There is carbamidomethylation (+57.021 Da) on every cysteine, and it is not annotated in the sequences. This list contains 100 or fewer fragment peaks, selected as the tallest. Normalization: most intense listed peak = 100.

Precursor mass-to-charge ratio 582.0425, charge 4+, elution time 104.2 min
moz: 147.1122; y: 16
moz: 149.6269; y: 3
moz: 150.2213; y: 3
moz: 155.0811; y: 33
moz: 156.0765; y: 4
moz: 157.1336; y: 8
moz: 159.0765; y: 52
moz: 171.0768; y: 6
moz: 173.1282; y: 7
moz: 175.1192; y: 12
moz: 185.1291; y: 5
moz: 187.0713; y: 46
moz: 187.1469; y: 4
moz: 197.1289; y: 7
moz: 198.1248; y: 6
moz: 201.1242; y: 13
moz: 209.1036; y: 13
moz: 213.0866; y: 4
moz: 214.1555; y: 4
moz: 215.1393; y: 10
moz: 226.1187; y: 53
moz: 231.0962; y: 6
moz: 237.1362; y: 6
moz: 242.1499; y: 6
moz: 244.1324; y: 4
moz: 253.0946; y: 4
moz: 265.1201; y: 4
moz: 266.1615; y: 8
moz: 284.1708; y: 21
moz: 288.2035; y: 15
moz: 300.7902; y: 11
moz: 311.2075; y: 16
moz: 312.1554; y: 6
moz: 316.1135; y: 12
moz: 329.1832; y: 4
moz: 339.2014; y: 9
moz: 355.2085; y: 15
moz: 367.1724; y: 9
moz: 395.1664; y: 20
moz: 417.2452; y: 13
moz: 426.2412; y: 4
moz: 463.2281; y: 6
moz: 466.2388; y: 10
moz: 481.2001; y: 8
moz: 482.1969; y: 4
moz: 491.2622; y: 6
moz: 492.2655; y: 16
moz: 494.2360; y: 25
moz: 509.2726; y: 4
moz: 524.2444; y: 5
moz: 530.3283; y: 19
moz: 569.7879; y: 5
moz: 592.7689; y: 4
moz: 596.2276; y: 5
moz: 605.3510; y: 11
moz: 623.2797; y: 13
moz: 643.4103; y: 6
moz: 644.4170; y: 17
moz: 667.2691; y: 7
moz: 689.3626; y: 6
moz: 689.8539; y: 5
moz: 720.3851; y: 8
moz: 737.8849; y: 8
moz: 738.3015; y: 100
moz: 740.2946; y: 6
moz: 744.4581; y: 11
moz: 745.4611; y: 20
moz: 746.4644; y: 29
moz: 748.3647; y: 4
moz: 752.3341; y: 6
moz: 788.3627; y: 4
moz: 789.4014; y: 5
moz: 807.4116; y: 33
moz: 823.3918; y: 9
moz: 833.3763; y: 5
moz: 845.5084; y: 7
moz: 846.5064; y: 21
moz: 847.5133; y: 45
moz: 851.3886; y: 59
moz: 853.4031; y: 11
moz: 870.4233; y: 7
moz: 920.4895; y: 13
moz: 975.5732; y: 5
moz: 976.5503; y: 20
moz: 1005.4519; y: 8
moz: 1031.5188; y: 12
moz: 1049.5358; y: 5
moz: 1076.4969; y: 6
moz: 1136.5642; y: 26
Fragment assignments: y(1)+ +K = 147.1122; y(2)+ +H = 284.1708; y(3)+ +A = 355.2085; y(4)+ +H = 492.2655; y(5)+ +L = 605.3510; y(6)+ +D = 720.3851; y(7)+ +S = 807.4116; y(8)+ +L = 920.4895; y(9)+ +T(+27.99) = 1049.5358; y(10)+ +S = 1136.5642; y(13)++ +GAL = 689.3626; y(14)++ +P = 737.8849; b(4)+ = 395.1664; b(5)+ +V = 494.2360; b(6)+ +E = 623.2797; b(7)+ +D = 738.3015; b(8)+ +L = 851.3886; b(10)+ +PG = 1005.4519; b(11)+ +A = 1076.4969; y(2)-H2O+ = 266.1615; y(7)-H2O+ = 789.4014; y(9)-H2O+ = 1031.5188; b(8)-H2O+ = 833.3763; a(4)+ = 367.1724; a(5)+ = 466.2388; a(8)+ = 823.3918; PGA internal = 226.1187; GAL internal = 242.1499; GALS internal = 329.1832; LPGA internal = 339.2014; DHVE internal = 481.2001
Best candidate: AADHVEDLPGALST(+27.99)LSDLHAHK (confidence 85%) or AADHVEDLPGALS(+27.99)TLSDLHAHK (confidence 5%)
Too few site-determining ions to place the modification firmly.
Chemical formula: C100H157N29O35
Mass error: +0.5 ppm
Bond coverage: 18 of 21
Precursor neutral mass: 2324.141 Da
Order not fixed by the main ion series: A1-H4

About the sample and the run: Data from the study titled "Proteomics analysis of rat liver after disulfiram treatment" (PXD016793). The sample is from Rattus norvegicus. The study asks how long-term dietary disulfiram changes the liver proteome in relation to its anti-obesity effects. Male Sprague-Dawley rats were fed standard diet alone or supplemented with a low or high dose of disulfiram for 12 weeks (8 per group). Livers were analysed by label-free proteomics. Sample details: strain: Sprague-Dawley; material: liver; treatment: disulfiram; dose: 100 mg/kg body weight; medium: standard diet; time: 12 weeks. Peptides were generated by digestion with trypsin. Spectra were recorded on Q Exactive using HCD fragmentation.